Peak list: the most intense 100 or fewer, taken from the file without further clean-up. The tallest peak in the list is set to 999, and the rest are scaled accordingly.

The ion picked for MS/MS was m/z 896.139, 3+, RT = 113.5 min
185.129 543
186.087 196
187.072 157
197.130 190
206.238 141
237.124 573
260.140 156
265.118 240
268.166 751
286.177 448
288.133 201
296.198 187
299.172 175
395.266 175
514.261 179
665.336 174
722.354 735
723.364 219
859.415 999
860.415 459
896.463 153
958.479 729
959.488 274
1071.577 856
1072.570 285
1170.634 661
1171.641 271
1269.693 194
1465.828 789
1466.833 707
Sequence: LATYTWGELDAPVVVIVHGFASNAR (fairly confident, 90%)
Formula: C124H188N32O35; Calculated monoisotopic mass: 2685.3915 Da; Precursor neutral mass: 2685.395 Da; Residues whose order the peaks leave open: L1-A2, Y4-A11, P12-V13, F20-R25
Fragment matches:
| m/z | ion |
|---|---|
| 185.129 | b2 |
| 186.087 | internal NA |
| 187.072 | internal GE |
| 197.130 | internal PV |
| 237.124 | internal TY-CO |
| 260.140 | internal TW-CO |
| 265.118 | internal TY |
| 268.166 | b3-H2O |
| 286.177 | b3 |
| 288.133 | internal TW |
| 296.198 | internal PVV |
| 395.266 | internal PVVV |
| 665.336 | y6 |
| 722.354 | y7 |
| 723.364 | y7 iso1 |
| 859.415 | y8 |
| 860.415 | y8 iso1 |
| 958.479 | y9 |
| 959.488 | y9 iso1 |
| 1071.577 | y10 |
| 1170.634 | y11 |
| 1171.641 | y11 iso1 |
| 1269.693 | y12 |
| 1465.828 | y14 |
| 1466.833 | y14 iso1 |

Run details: The biological material was derived from Microbacterium sp. Sample details: strain: HG3. Protease: trypsin. MS used: Q Exactive HF.